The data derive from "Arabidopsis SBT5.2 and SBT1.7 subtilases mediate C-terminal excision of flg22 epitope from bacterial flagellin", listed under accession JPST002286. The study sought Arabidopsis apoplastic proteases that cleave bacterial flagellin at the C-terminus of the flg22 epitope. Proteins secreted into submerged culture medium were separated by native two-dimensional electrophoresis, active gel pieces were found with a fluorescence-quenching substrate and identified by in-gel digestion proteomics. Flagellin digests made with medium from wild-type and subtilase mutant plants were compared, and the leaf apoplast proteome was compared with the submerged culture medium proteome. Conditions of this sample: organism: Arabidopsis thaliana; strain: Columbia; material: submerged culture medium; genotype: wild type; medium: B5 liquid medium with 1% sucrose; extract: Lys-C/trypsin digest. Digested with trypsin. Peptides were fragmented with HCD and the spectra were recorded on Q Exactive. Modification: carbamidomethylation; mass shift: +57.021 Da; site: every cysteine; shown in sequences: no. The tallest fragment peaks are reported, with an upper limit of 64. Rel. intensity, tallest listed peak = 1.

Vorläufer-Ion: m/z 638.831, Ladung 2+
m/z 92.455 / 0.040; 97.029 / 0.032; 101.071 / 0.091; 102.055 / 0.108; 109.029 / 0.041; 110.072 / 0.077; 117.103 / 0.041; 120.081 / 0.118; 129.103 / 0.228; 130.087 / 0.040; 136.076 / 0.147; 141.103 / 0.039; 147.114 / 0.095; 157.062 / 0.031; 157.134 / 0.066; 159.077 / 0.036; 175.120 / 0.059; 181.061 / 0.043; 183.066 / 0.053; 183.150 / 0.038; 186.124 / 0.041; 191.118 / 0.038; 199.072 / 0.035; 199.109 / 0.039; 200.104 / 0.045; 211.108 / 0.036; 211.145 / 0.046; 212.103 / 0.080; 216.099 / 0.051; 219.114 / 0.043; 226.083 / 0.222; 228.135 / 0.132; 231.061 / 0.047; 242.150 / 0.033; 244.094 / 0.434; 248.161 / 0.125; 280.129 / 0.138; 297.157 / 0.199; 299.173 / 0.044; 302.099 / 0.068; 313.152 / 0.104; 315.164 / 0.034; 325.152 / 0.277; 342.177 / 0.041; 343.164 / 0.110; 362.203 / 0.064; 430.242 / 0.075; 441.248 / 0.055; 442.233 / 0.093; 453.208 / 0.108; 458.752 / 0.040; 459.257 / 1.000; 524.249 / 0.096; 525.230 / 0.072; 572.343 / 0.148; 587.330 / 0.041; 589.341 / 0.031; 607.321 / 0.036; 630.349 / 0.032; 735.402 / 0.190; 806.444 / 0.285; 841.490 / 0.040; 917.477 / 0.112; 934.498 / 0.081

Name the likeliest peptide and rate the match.
ENVQAYLPNTK - very high

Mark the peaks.
147.114 is y1+, 248.161 is y2+, 362.203 is y3+, 459.257 is y4+, 572.343 is y5+, 735.402 is y6+, 806.444 is y7+, 934.498 is y8+, 244.094 is b2+, 343.164 is b3+, 129.103 is y1-H2O+, 130.087 is y1-NH3+, 441.248 is y4-H2O+, 442.233 is y4-NH3+, 917.477 is y8-NH3+, 458.752 is y8-H2O++, 226.083 is b2-H2O+, 325.152 is b3-H2O+, 453.208 is b4-H2O+, 524.249 is b5-H2O+, 525.230 is b5-NH3+, 102.055 is a1+, 216.099 is a2+, 315.164 is a3+, 183.150 is int LP-CO, 200.104 is int QA, 211.145 is int LP, 212.103 is int PN, 228.135 is int VQ, 299.173 is int VQA, 313.152 is int PNT, 342.177 is int NVQ, 101.071 is immonium Q, 136.076 is immonium Y

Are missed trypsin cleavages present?
None.

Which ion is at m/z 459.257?
m/z: 459.257 | Ion: y4+ | Description: the last 4 residues (PNTK), charge 1+